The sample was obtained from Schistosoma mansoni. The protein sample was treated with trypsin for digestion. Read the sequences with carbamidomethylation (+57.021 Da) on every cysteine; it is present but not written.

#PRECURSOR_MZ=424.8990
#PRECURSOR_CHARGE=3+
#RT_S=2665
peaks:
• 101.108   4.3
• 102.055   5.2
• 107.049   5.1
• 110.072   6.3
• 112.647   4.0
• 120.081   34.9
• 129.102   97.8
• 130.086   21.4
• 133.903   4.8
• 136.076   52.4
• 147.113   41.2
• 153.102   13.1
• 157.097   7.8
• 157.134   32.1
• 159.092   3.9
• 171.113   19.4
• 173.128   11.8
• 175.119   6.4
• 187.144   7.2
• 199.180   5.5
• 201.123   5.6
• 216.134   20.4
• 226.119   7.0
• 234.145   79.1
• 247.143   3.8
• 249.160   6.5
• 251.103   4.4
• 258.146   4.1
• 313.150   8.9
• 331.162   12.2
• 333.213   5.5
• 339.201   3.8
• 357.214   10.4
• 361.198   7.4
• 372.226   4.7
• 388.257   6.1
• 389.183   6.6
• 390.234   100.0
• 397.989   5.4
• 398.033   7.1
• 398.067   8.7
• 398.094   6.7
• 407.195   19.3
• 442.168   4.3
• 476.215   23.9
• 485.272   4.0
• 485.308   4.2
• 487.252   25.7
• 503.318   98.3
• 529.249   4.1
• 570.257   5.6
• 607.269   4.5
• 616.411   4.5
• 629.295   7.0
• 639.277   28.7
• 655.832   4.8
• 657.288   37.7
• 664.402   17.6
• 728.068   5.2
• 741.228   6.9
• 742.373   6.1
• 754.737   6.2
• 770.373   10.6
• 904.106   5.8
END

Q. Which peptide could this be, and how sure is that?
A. KDYYSILGVSK (confidence 0.99)

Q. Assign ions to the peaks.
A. y4 390.234, y5 503.318, y1-H2O 129.102, y2 234.145, imm. Y 136.076, y1 147.113, b5 657.288, b5-H2O 639.277, y1-NH3 130.086, a2 216.134, int(LG) 171.113, b3 407.195, int(SI-CO) 173.128, b6 770.373, int(LGVS) 357.214, int(GV) 157.097, b2-H2O 226.119, a5 629.295, b3-H2O 389.183, a6 742.373, b4 570.257, int(SI) 201.123, y3 333.213, y4-H2O 372.226, int(YS) 251.103, a1 101.108, y5-H2O 485.308

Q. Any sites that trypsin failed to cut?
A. After K1; 1 in total.

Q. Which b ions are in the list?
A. b3, b4, b5 and b6.

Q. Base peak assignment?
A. The ion y4 accounts for m/z 390.234: the last 4 residues (GVSK), charge 1+.

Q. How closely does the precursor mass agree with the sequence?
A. A theoretical m/z of 424.8993 puts the error at -0.8 ppm.